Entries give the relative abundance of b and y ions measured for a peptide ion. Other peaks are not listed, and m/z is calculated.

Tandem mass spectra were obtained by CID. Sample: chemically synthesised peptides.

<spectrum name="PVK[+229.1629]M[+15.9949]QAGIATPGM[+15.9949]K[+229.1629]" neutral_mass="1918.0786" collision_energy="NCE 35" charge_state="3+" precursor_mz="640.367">
<mzs>339.20 351.21 376.28 389.72 415.24 425.24 450.76 479.27 510.29 523.31 535.82 545.81 554.39 571.33 580.33 609.84 621.86 670.38 677.39 698.89 701.42 772.41 778.43 829.48 849.47 861.99 900.52 962.55 1019.58 1070.62 1090.61 1141.66 1242.71</mzs>
<intensities>33.0 3.0 6.0 12.0 6.0 1.0 18.0 7.0 2.0 6.0 48.0 1.0 11.0 50.0 14.0 10.0 89.0 2.0 100.0 2.0 5.0 2.0 31.0 3.0 30.0 2.0 3.0 2.0 8.0 4.0 2.0 4.0 7.0</intensities>
<ann>"y4 2+" "b4 2+" "y1" "y5 2+" "b5 2+" "y6 2+" "b6 2+" "b7 2+" "y8 2+" "y2" "b8 2+" "y9 2+" "b3" "b9 2+" "y3" "y10 2+" "b10 2+" "b11 2+" "y4" "b12 2+" "b4" "b13 2+" "y5" "b5" "y6" "y12 2+" "b6" "y7" "y8" "b8" "y9" "b9" "b10"</ann>
</spectrum>

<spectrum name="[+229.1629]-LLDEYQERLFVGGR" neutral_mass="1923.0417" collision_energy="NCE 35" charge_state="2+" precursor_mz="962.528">
<mzs>289.16 343.25 388.23 402.75 456.34 535.30 571.37 612.83 638.84 648.38 677.35 695.38 700.41 768.92 791.40 804.48 818.45 846.96 863.47 875.47 933.53 991.53 1061.59 1120.57 1224.65 1276.67 1353.69 1389.76 1468.72 1536.83 1581.80 1635.89 1692.92 1749.94</mzs>
<intensities>1.7 33.9 3.4 5.1 11.9 8.5 100.0 15.3 3.4 27.1 94.9 3.4 28.8 8.5 33.9 27.1 10.2 3.4 8.5 35.6 25.4 11.9 3.4 30.5 23.7 8.5 55.9 3.4 20.3 5.1 37.3 5.1 1.7 15.3</intensities>
<ann>"y3" "b1" "y4" "y7 2+" "b2" "y5" "b3" "y10 2+" "b8 2+" "y6" "y11 2+" "b9 2+" "b4" "b10 2+" "y13 2+" "y7" "b11 2+" "b12 2+" "b5" "b13 2+" "y8" "b6" "y9" "b7" "y10" "b8" "y11" "b9" "y12" "b10" "y13" "b11" "b12" "b13"</ann>
</spectrum>

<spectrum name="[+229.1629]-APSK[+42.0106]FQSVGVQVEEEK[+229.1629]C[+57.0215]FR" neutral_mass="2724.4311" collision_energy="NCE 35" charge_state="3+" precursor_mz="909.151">
<mzs>301.21 322.19 328.20 401.74 420.24 465.77 482.22 484.76 485.29 509.28 549.28 587.33 613.81 655.40 663.34 700.89 727.37 750.42 776.90 802.47 805.41 814.95 839.48 854.95 879.47 898.46 930.52 962.49 968.52 1017.56 1036.03 1097.56 1116.63 1121.08 1122.62 1164.60 1173.65 1202.63 1213.12 1226.60 1272.71 1276.17 1325.67 1400.77 1453.73 1499.84 1552.80 1609.82 1628.88 1708.89 1757.93 1795.92 1886.97</mzs>
<intensities>10.0 1.0 1.0 3.0 7.0 2.0 2.0 7.0 5.0 4.0 6.0 3.0 2.0 17.0 5.0 1.0 4.0 2.0 5.0 12.0 20.0 2.0 5.0 5.0 14.0 7.0 7.0 8.0 6.0 6.0 13.0 7.0 6.0 3.0 7.0 5.0 6.0 2.0 100.0 9.0 6.0 7.0 7.0 2.0 5.0 1.0 1.0 7.0 3.0 2.0 2.0 1.0 2.0</intensities>
<ann>"b1" "y2" "b4 2+" "b5 2+" "y4 2+" "b6 2+" "y3" "y5 2+" "b3" "b7 2+" "y6 2+" "b9 2+" "y7 2+" "b4" "y8 2+" "b11 2+" "y9 2+" "b12 2+" "y10 2+" "b5" "y11 2+" "b13 2+" "y4" "y12 2+" "b14 2+" "y13 2+" "b6" "y14 2+" "y5" "b7" "y15 2+" "y6" "b8" "y16 2+" "b16 2+" "y17 2+" "b9" "b17 2+" "y18 2+" "y7" "b10" "b18 2+" "y8" "b11" "y9" "b12" "y10" "y11" "b13" "y12" "b14" "y13" "b15"</ann>
</spectrum>

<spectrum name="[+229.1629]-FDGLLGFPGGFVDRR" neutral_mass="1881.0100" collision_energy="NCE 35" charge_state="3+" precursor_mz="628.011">
<mzs>273.16 331.22 346.70 375.21 377.24 403.72 446.25 452.24 492.27 525.78 545.32 549.29 554.29 610.83 662.37 667.37 692.38 695.88 749.41 753.40 775.46 806.43 832.48 854.46 903.48 979.55 1107.57 1133.62 1190.64 1337.71 1436.78 1551.80</mzs>
<intensities>1.0 32.0 2.0 7.0 6.0 3.0 3.0 100.0 57.0 14.0 4.0 9.0 19.0 10.0 54.0 2.0 2.0 74.0 3.0 17.0 23.0 7.0 97.0 23.0 23.0 64.0 2.0 2.0 2.0 1.0 1.0 65.0</intensities>
<ann>"y4 2+" "y2" "y5 2+" "y6 2+" "b1" "y7 2+" "y3" "y8 2+" "b2" "y9 2+" "y4" "b3" "y10 2+" "y11 2+" "b4" "y12 2+" "y5" "y13 2+" "y6" "y14 2+" "b5" "y7" "b6" "b14 2+" "y8" "b7" "y10" "b9" "b10" "b11" "b12" "b13"</ann>
</spectrum>

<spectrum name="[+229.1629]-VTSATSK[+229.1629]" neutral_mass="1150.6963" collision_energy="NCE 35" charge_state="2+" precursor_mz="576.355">
<mzs>329.24 376.28 412.24 430.29 463.31 517.32 564.36 588.36 635.39 689.40 722.42 776.44 823.47</mzs>
<intensities>40.6 65.6 6.2 19.8 20.8 25.0 33.3 15.6 20.8 13.5 38.5 9.4 100.0</intensities>
<ann>"b1" "y1" "y6 2+" "b2" "y2" "b3" "y3" "b4" "y4" "b5" "y5" "b6" "y6"</ann>
</spectrum>

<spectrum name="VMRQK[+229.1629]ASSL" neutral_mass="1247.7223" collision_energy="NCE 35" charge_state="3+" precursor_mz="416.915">
<mzs>132.10 219.13 231.12 258.14 306.17 367.73 377.20 387.22 431.76 436.77 472.29 509.81 515.28 515.81 559.32 575.33</mzs>
<intensities>7.0 15.0 2.0 2.0 10.0 11.0 5.0 8.0 2.0 13.0 47.0 57.0 3.0 69.0 100.0 14.0</intensities>
<ann>"y1" "y2" "b2" "b4 2+" "y3" "y5 2+" "y4" "b3" "y6 2+" "b5 2+" "b6 2+" "y7 2+" "b4" "b7 2+" "b8 2+" "y8 2+"</ann>
</spectrum>

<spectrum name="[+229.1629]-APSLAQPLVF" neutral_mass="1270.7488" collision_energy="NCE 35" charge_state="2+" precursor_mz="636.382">
<mzs>475.29 669.41 797.47 1007.61</mzs>
<intensities>52.9 5.9 100.0 11.8</intensities>
<ann>"y4" "b5" "b6" "b8"</ann>
</spectrum>

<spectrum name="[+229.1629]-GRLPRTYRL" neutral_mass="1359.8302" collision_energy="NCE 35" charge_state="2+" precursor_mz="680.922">
<mzs>537.83 552.31 615.38 653.43 918.55</mzs>
<intensities>2.0 2.0 100.0 1.0 1.0</intensities>
<ann>"y8 2+" "y4" "b8 2+" "b4" "y7"</ann>
</spectrum>